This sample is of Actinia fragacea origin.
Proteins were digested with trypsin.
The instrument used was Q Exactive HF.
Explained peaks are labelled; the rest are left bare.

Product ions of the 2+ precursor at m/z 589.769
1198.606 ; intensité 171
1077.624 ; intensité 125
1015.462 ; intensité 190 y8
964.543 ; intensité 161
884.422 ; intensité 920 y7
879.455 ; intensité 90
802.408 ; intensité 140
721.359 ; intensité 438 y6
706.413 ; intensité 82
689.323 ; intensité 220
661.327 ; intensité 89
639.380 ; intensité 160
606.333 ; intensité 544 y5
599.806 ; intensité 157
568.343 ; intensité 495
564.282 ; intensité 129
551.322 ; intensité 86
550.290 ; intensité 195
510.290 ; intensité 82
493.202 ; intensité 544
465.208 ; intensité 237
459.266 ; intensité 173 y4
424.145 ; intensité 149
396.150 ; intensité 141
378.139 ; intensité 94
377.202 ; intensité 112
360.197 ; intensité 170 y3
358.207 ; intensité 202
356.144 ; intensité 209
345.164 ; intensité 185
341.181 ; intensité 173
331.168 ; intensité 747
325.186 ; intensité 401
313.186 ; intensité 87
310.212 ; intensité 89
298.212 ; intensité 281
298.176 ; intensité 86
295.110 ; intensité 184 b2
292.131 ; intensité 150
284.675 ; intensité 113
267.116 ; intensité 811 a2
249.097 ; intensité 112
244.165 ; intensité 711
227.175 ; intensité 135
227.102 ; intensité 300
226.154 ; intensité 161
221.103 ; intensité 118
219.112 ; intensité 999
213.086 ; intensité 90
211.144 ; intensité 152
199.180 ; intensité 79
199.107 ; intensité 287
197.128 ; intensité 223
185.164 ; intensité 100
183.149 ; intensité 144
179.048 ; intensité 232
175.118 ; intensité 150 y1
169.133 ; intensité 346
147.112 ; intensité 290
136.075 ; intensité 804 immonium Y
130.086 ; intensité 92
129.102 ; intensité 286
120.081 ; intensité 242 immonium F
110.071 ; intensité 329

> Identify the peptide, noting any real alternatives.
#1 YMYDFVANR (confident, 99%)